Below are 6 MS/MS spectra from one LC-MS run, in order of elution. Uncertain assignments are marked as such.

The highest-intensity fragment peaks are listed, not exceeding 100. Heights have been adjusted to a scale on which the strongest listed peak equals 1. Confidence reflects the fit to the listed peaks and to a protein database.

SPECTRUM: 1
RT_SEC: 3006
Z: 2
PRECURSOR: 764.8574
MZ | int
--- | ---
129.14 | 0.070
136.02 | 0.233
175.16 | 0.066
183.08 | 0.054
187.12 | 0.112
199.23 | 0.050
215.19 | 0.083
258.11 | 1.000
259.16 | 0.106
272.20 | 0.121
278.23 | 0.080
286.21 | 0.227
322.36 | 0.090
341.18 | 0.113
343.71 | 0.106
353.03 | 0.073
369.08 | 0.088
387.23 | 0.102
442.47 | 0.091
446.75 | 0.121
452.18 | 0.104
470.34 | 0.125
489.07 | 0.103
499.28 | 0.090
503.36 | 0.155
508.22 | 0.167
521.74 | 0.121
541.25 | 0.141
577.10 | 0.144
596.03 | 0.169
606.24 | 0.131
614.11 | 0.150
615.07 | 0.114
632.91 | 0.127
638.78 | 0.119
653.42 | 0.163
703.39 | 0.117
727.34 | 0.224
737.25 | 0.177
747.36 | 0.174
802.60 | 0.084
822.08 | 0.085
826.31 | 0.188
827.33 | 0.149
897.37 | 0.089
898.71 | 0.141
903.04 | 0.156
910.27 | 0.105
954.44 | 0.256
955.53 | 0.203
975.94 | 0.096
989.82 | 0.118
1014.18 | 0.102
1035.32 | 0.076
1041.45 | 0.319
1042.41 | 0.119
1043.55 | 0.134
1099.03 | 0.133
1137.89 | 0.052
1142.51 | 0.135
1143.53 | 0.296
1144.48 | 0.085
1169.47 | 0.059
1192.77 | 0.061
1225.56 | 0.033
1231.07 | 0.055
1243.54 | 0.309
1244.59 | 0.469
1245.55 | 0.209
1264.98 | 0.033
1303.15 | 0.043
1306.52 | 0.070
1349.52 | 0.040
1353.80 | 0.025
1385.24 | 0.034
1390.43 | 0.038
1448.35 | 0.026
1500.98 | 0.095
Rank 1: (+57.02)-DLTTSGAVTQC(+57.02)YR
How sure: possible, 55%
Next best: D(+57.02)LTTSGAVTQC(+57.02)YR [unlikely, 15%]
Too few site-determining ions to place the modification firmly.
Identified fragments for the leading candidate: y1 (175.16), y5 (727.34), y6 (826.31), y7 (897.37), y8 (954.44), y9 (1041.45), y10 (1142.51), y11 (1243.54), b2 (286.21), b3 (387.23), b7 (703.39), y11-H2O (1225.56), b3-H2O (369.08), a2 (258.11), Imm-Y (136.02), y9 iso1 (1042.41)

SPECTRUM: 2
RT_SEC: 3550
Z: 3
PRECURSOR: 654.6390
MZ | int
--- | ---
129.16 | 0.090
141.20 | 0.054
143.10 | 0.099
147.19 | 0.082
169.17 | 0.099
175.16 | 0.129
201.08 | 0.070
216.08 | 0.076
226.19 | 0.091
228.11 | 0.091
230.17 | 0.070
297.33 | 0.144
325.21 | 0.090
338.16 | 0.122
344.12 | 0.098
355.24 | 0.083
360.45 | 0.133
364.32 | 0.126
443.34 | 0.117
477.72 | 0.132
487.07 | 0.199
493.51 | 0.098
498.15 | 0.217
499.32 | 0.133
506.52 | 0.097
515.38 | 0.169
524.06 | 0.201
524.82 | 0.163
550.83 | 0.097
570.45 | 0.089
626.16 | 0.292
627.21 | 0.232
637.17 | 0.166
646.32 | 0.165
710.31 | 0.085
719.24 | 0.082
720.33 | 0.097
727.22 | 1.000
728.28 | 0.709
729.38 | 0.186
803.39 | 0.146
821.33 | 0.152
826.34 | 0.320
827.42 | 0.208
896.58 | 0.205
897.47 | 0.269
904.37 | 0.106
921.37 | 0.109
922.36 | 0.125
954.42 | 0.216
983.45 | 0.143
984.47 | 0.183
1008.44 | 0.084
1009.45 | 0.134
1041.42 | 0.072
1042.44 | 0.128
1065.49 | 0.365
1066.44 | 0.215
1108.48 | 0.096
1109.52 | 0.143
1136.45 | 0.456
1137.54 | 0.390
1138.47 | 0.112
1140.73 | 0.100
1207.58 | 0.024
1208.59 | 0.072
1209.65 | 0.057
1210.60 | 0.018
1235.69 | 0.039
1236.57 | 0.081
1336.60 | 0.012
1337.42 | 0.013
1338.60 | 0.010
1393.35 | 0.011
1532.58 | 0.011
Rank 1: (+42.01)-EYRDLTTSGAVTQC(+57.02)YR
How sure: possible, 50%
Identified fragments: y1 (175.16), y2 (338.16), y3 (498.15), y4 (626.16), y5 (727.22), y5^2+ (364.32), y6 (826.34), y7 (897.47), y8 (954.42), y8^2+ (477.72), y9 (1041.42), b5 (719.24), b7 (921.37), b8 (1008.44), b9 (1065.49), b10 (1136.45), b11 (1235.69), b12 (1336.60), y5-NH3 (710.31), b6-NH3 (803.39), b7-NH3 (904.37), a11 (1207.58), y6 iso1 (827.42), b9 iso1 (1066.44), b10 iso1 (1137.54), b12 iso1 (1337.42)

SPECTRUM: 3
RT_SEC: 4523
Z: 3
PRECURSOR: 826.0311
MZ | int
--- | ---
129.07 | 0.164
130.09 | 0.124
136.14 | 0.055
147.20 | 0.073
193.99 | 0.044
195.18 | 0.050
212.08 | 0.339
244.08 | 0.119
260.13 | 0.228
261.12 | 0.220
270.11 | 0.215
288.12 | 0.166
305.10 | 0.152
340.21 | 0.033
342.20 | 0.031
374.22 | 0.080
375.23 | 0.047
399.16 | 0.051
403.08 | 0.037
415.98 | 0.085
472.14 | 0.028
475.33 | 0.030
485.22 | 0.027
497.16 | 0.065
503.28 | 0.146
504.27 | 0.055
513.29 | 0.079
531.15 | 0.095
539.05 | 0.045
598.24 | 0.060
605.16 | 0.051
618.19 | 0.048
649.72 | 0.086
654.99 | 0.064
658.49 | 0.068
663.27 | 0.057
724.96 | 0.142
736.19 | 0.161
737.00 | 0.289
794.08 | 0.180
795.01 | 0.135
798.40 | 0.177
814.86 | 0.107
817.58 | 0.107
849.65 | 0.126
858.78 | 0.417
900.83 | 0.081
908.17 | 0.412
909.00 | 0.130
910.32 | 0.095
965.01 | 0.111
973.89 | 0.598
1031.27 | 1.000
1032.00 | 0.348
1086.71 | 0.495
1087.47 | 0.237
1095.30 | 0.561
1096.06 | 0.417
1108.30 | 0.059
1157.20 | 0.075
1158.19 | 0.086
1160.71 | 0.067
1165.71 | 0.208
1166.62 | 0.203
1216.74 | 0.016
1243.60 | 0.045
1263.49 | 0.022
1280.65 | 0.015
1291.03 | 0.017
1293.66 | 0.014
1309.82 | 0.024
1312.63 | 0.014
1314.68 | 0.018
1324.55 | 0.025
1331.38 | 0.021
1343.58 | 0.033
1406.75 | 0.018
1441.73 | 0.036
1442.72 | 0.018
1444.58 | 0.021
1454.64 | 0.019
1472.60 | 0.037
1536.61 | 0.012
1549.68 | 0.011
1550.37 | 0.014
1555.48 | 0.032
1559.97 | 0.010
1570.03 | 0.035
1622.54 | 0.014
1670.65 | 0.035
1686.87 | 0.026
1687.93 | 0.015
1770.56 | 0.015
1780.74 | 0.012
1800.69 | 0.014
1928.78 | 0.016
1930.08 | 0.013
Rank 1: (+42.01)-NMQDMVEDYRNKYEDEINK
How sure: likely, 65%
Identified fragments: y1 (147.20), y4 (503.28), y5 (618.19), y7 (910.32), y10^2+ (654.99), y11^2+ (736.19), y12^2+ (794.08), y13^2+ (858.78), y14^2+ (908.17), y15^2+ (973.89), y15^3+ (649.72), y16^2+ (1031.27), y17^2+ (1095.30), y18^2+ (1160.71), b2 (288.12), b3 (415.98), b4 (531.15), b10 (1324.55), b18^2+ (1165.71), y2-NH3 (244.08), y13-H2O^2+ (849.65), b2-H2O (270.11), b3-NH3 (399.16), b4-H2O (513.29), a2 (260.13), a1 or y1-H2O (129.07), Imm-Y (136.14), y4 iso1 (504.27)

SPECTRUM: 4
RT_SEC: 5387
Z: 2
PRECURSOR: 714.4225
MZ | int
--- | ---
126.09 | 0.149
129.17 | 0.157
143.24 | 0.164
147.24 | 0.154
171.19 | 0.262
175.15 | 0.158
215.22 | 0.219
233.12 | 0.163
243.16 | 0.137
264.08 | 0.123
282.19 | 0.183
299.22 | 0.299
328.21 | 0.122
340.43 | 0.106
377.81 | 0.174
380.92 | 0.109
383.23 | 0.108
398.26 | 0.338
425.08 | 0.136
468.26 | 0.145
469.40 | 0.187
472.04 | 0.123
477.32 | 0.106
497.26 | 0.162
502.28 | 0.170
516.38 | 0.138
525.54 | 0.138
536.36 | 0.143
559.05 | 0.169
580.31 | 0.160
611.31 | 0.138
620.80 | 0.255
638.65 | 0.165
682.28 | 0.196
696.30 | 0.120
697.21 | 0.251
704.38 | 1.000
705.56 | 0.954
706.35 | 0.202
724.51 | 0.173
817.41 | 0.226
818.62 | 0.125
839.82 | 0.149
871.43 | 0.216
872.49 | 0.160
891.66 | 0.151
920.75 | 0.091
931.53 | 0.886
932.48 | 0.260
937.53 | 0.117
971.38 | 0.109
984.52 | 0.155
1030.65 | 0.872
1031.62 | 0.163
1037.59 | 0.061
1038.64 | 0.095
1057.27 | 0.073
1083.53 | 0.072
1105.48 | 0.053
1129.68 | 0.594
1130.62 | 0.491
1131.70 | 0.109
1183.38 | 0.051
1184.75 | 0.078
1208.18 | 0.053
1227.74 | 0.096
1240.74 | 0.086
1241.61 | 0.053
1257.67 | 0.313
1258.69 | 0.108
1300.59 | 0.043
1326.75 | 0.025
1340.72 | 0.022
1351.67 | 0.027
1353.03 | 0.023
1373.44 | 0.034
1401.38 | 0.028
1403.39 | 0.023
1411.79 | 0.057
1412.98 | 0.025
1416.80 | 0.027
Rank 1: (+42.01)-KQVVNIPSFVVR
How sure: likely, 80%
Next best: K(+42.01)QVVNIPSFVVR [unlikely, 5%]
Too few site-determining ions to place the modification firmly.
Source protein: Small ribosomal subunit protein uS4 (rps9, Q6P5M3)
Identified fragments for the leading candidate: y1 (175.15), y6 (704.38), y7 (817.41), y8 (931.53), y9 (1030.65), y10 (1129.68), y11 (1257.67), b1 (171.19), b2 (299.22), b3 (398.26), b4 (497.26), b5 (611.31), b6 (724.51), y4-H2O (502.28), y11-NH3 (1240.74), b2-NH3 (282.19), b9-H2O (1037.59), b9-NH3 (1038.64), a1 (143.24), a4 (469.40), y8 iso1 (932.48), y9 iso1 (1031.62), y10 iso1 (1130.62), y11-NH3 iso1 (1241.61), y11 iso1 (1258.69)

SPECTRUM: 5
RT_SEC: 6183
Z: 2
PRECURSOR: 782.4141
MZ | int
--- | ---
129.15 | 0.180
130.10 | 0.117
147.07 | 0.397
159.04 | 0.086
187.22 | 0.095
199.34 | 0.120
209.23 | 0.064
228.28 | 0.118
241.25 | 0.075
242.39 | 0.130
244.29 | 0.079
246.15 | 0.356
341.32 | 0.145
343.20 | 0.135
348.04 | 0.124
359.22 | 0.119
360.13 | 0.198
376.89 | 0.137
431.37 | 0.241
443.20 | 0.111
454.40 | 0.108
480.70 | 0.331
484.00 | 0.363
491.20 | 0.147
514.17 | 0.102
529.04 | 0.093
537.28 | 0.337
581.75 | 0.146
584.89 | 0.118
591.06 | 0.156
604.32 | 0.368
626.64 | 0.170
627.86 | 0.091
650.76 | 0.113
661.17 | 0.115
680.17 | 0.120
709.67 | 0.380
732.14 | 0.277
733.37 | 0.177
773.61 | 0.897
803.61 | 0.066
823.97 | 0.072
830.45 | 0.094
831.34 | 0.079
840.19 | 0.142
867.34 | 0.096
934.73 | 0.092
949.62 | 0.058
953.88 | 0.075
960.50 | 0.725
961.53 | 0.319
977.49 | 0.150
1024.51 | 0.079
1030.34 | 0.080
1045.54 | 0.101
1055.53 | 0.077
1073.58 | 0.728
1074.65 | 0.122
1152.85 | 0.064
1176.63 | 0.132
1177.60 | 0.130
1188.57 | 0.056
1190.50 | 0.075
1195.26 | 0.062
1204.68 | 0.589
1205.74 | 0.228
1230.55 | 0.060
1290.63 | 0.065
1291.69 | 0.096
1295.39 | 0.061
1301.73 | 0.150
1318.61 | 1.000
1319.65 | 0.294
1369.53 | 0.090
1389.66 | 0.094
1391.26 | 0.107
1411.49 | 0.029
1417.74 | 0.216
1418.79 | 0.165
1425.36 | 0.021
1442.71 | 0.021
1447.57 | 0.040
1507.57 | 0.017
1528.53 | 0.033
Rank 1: not identified

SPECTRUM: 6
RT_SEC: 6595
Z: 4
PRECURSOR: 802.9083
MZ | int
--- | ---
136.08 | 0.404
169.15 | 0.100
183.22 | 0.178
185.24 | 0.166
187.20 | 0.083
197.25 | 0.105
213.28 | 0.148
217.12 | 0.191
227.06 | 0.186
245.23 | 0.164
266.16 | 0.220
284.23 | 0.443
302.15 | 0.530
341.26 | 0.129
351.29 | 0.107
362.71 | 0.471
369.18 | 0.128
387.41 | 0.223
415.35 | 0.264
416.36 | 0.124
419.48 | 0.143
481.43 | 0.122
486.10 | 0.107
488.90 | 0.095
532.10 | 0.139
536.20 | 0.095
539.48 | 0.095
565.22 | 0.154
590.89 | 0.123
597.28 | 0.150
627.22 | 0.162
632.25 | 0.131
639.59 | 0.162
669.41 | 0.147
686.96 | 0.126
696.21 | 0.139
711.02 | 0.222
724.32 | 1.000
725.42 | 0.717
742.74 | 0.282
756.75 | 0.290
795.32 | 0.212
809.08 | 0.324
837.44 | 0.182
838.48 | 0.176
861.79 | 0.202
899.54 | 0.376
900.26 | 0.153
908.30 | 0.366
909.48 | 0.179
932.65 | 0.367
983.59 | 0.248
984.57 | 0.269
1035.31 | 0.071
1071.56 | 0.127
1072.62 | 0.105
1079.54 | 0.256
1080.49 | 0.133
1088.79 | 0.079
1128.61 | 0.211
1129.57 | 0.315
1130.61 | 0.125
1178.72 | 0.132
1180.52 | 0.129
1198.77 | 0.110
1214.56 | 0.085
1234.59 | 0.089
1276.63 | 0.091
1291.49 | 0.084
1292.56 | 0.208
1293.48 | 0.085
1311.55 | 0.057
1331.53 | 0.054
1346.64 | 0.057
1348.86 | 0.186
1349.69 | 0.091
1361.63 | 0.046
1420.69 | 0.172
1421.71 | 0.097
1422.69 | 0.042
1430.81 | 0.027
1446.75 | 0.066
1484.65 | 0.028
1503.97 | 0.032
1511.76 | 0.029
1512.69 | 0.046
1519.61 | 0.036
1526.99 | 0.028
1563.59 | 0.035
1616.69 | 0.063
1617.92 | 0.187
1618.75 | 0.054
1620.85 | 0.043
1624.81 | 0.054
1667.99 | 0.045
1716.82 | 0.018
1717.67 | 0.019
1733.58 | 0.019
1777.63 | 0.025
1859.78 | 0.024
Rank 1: (+42.01)-TTGIVLDAGDGVTHNVPVYEGYALPHAIMR
How sure: probable, 85%
Precursor error: +0.6 ppm
Matched intensity: 41%
Order taken from the database: T1-T2, L6-A8, G9-V16, Y19-E20, P25-R30
Identified fragments: y6 (724.32), y6^2+ (362.71), y7 (837.44), y8 (908.30), y9 (1071.56), y10 (1128.61), y12 (1420.69), y12^2+ (711.02), y13 (1519.61), y14 (1616.69), y14^2+ (809.08), y22^2+ (1198.77), y25^3+ (899.54), b2 (245.23), b3 (302.15), b4 (415.35), b2-H2O (227.06), b3-H2O (284.23), b14-H2O (1361.63), a2 (217.12), y7^2+ or y3 (419.48), y5 or b6 (627.22), y24^2+ or b25^2+ (1291.49), Imm-Y (136.08), y8 iso1 (909.48), y9 iso1 (1072.62), y12 iso1 (1421.71)

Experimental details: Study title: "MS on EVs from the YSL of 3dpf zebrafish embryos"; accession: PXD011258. This sample is of Danio rerio origin. Recorded for this sample: material: extracellular vesicles. The peptides result from digestion with trypsin. MS/MS on LTQ Orbitrap, fragmentation by HCD. Fragments were measured at unit resolution, so match them within 0.5 m/z.